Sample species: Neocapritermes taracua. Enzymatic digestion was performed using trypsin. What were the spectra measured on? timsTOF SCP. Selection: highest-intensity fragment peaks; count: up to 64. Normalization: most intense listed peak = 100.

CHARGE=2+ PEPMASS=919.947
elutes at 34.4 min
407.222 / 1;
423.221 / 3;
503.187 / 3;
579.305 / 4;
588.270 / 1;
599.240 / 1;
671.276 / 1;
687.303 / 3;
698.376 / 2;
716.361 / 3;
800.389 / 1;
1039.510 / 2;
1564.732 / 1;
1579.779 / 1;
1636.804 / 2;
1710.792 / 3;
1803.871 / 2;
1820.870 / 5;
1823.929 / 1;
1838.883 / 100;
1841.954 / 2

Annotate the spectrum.
y3 +FQ[Deamidated]K 423.221; y5 +GV 579.305; y6 +H 716.361; y8 +HW 1039.510; y13 1579.779; y14 +G 1636.804; b5 503.187; b7 +LA 687.303; b8 +I 800.389; b6-NH3 599.240; parent 1838.883

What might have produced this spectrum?
1. MAGNELAIHWHGVFQ[Deamidated]K (0.90)

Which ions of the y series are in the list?
y3, y5, y6, y8, y13 and y14.